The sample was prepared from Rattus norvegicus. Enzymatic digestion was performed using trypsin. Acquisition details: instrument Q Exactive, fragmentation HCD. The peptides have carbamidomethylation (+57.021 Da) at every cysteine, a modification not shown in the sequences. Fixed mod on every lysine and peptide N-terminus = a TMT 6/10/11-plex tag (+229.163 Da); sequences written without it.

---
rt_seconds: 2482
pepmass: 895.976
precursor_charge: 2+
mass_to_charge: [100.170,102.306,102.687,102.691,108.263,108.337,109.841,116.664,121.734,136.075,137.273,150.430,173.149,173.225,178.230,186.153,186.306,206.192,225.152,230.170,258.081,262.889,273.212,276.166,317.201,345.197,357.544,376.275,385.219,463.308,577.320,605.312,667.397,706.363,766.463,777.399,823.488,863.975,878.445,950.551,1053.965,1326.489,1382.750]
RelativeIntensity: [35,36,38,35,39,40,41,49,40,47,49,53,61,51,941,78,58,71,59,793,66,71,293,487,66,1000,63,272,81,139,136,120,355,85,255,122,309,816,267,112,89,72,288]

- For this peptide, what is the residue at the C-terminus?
  K, lysine.

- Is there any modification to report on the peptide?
  Yes. To be listed: oxidation on M7.

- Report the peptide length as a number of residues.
  Residue count: 12.

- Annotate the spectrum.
  376.275 is y1+, 463.308 is y2+, 667.397 is y4+, 766.463 is y5+, 345.197 is b1+, 605.312 is b3+, 706.363 is b4+, 777.399 is b5+, 878.445 is b6+, 950.551 is y7-CH4SO+, 1382.750 is y11-CH4SO+, 317.201 is a1+, 577.320 is a3+, 863.975 is precursor-CH4SO++, 136.075 is immonium Y, 230.170 is cleaved tag

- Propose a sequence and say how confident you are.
  * DPYTATM[Oxidation]VGFSK [0.99]

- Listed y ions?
  y1, y2, y4 and y5.